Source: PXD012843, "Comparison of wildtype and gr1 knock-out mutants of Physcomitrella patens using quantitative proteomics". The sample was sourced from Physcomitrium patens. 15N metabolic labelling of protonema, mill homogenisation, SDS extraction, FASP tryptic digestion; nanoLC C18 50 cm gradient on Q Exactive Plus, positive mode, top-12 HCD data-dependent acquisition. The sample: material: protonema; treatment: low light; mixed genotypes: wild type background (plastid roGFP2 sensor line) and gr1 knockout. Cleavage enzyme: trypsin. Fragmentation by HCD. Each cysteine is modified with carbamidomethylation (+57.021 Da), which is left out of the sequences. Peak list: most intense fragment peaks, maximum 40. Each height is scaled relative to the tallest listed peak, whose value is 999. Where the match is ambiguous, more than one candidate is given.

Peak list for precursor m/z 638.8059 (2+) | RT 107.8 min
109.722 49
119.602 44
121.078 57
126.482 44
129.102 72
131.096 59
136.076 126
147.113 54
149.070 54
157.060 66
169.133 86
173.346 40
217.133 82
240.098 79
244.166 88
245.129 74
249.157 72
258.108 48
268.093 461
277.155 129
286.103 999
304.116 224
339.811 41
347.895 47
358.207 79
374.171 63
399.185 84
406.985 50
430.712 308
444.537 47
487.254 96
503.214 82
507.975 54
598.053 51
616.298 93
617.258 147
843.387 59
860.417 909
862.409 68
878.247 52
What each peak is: y1-H2O (129.102), y1 (147.113), internal-PF-CO (217.133), y2 (244.166), internal-PF (245.129), b3-H2O (286.103), b3 (304.116), y3 (358.207), internal-PFE (374.171), b4-H2O (399.185), y7(2+) (430.712), y4 (487.254), internal-PFEE (503.214), y5 (616.298), internal-PFEEN (617.258), y7-NH3 (843.387), y7 (860.417)
Top candidate: DSTIPFEENPK
Confidence in the match: confident, 99%
Chemical formula: C56H85N13O21
Monoisotopic mass: 1275.5983 Da
Matched intensity: 66%